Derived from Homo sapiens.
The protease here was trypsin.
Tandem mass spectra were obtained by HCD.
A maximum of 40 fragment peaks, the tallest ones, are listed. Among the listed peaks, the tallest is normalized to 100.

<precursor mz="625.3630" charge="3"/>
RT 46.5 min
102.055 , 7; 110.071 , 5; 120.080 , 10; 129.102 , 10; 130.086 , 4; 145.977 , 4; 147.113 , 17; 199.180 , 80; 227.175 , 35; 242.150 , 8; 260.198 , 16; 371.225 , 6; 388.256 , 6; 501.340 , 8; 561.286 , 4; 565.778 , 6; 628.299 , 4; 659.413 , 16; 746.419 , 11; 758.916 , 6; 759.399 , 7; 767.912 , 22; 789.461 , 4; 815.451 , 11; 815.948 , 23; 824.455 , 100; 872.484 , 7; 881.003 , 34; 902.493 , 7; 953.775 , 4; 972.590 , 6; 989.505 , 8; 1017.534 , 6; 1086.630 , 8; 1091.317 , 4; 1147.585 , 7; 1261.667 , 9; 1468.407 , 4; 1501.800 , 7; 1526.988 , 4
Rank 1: LLLYRVVDNEGTLQLK
ID confidence: high
Mods: none; Formula: C85H144N22O25; Intensity explained: 83%
Assigned peaks: Imm-E = 102.06, y1-H2O = 129.10, y1-NH3 = 130.09, y1 = 147.11, a2 = 199.18, b2 = 227.18, internal LQ = 242.15, y2 = 260.20, y3-NH3 = 371.23, y3 = 388.26, y4 = 501.34, b5 = 659.41, y13-H2O²⁺ = 758.92, y13-NH3²⁺ = 759.40, y13²⁺ = 767.91, y14-H2O²⁺ = 815.45, y14-NH3²⁺ = 815.95, y14²⁺ = 824.46, y15-NH3²⁺ = 872.48, y15²⁺ = 881.00, y8 = 902.49, b8 = 972.59, y9 = 1017.53, b9 = 1086.63